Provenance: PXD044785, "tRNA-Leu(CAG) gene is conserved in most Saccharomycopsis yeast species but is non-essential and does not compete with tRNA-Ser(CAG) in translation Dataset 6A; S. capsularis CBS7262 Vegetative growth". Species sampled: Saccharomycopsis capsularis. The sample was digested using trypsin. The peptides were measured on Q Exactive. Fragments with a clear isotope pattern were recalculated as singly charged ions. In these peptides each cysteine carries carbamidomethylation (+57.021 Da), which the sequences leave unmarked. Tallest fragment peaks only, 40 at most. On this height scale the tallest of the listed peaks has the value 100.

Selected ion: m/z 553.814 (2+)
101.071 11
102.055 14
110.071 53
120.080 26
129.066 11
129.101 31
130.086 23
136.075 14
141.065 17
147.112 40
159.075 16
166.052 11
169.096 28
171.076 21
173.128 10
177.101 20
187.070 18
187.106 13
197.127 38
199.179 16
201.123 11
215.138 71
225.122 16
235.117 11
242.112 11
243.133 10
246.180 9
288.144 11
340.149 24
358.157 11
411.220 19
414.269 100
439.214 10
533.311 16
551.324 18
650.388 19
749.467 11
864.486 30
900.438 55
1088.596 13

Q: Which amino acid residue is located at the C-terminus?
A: K = lysine.

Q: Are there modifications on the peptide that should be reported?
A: No reportable modification.

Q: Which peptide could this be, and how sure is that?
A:
1. ELDVVHPAVK (0.99)

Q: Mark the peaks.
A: 147.112 (y(1)), 246.180 (y(2)), 414.269 (y(4)), 551.324 (y(5)), 650.388 (y(6)), 749.467 (y(7)), 864.486 (y(8)), 243.133 (b(2)), 358.157 (b(3)), 129.101 (y(1)-H2O), 130.086 (y(1)-NH3), 225.122 (b(2)-H2O), 340.149 (b(3)-H2O), 439.214 (b(4)-H2O), 102.055 (a(1)), 215.138 (a(2)), 169.096 (PA internal), 235.117 (HP internal), 110.071 (imm H)